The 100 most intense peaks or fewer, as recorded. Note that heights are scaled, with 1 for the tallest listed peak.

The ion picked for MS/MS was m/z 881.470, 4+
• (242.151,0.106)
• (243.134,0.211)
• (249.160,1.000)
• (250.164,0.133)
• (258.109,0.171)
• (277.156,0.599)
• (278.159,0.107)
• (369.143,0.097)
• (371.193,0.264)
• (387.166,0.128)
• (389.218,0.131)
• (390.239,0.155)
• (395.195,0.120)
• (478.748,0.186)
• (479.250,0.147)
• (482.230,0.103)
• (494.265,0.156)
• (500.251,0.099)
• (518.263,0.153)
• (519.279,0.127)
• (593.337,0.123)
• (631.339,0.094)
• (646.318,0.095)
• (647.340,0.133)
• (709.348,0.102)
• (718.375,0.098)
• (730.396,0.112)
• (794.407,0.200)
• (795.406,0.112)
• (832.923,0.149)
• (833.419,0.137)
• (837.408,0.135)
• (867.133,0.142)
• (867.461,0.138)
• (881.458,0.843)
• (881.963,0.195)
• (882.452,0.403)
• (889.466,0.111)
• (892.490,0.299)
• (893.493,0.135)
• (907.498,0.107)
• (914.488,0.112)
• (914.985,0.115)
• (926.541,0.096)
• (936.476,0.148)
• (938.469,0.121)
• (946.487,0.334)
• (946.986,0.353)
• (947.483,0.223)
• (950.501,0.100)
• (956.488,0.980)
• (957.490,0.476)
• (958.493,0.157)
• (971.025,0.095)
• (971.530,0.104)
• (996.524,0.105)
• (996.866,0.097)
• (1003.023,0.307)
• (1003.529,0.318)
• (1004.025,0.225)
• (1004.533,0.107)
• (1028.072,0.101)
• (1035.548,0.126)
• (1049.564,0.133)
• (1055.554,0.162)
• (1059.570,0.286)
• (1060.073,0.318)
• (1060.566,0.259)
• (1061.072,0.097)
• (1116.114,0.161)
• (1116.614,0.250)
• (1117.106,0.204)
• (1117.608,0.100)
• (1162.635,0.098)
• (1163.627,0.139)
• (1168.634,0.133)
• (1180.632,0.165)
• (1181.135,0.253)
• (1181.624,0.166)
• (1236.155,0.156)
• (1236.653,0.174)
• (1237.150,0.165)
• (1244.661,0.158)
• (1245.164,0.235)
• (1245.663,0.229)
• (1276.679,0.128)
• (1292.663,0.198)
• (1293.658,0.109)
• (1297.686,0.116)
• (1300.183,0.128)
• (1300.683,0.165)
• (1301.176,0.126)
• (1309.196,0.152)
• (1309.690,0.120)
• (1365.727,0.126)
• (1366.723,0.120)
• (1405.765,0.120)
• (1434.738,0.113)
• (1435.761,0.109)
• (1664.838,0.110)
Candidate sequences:
  YILEQFLQQELLINITEHELVPEHVVM(+15.99)TK | 0.99
Chemical formula: C161H256N38O48S
Monoisotopic mass: 3521.8480 Da
Matched intensity: 76%
Bond coverage: 23 of 28
Protein match: DNA-directed RNA polymerases I, II, and III subunit RPABC1 (POLR2E, P19388)
Position in protein: 125-153
Taxon: Homo sapiens
Measured neutral mass: 3521.851 Da
Residues whose order the peaks leave open: Y1-I2, T16-E17, P22-E23, M27-K29
Assignments: 395.195 (y3+); 494.265 (y4+); 593.337 (y5+); 730.396 (y6+); 956.488 (y8+); 478.748 (y8++); 1055.554 (y9+); 1168.634 (y10+); 1297.686 (y11+); 1434.738 (y12+); 1664.838 (y14+); 832.923 (y14++); 889.466 (y15++); 946.487 (y16++); 1003.023 (y17++); 1059.570 (y18++); 1116.114 (y19++); 1180.632 (y20++); 1244.661 (y21++); 277.156 (b2+); 390.239 (b3+); 519.279 (b4+); 647.340 (b5+); 794.407 (b6+); 907.498 (b7+); 1035.548 (b8+); 1163.627 (b9+); 1292.663 (b10+); 1405.765 (b11+); 892.490 (y8-CH4SO+); 938.469 (y8-H2O+); 914.488 (y16-CH4SO++); 971.025 (y17-CH4SO++); 1236.155 (y21-NH3++); 1300.183 (y22-NH3++); 249.160 (a2+); 242.151 (int. LQ); 243.134 (int. LE); 258.109 (int. EQ); 371.193 (int. LEQ); 389.218 (int. QFL); 518.263 (int. LEQF); 250.164 (a2+ isotope); 278.159 (b2+ isotope); 479.250 (y8++ isotope); 795.406 (b6+ isotope); 833.419 (y14++ isotope); 893.493 (y8-CH4SO+ isotope); 914.985 (y16-CH4SO++ isotope); 946.986 (y16++ isotope); 947.483 (y16++ 2nd isotope); 957.490 (y8+ isotope); 958.493 (y8+ 2nd isotope); 971.530 (y17-CH4SO++ isotope); 1003.529 (y17++ isotope); 1004.025 (y17++ 2nd isotope); 1004.533 (y17++ 3rd isotope); 1060.073 (y18++ isotope); 1060.566 (y18++ 2nd isotope); 1061.072 (y18++ 3rd isotope); 1116.614 (y19++ isotope); 1117.106 (y19++ 2nd isotope); 1117.608 (y19++ 3rd isotope); 1181.135 (y20++ isotope); 1236.653 (y21-NH3++ isotope); 1237.150 (y21-NH3++ 2nd isotope); 1245.164 (y21++ isotope); 1245.663 (y21++ 2nd isotope); 1293.658 (b10+ isotope); 1300.683 (y22-NH3++ isotope); 1301.176 (y22-NH3++ 2nd isotope)

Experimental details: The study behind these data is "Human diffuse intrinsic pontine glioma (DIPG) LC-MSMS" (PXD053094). Organism of origin: Homo sapiens. Sample conditions: material: anti-Flag immunoprecipitate from whole-cell lysate; extract: Flag affinity pull-down, SDS-PAGE gel bands. Cleavage enzyme: trypsin. Tandem mass spectra were obtained on Q Exactive HF by means of HCD fragmentation.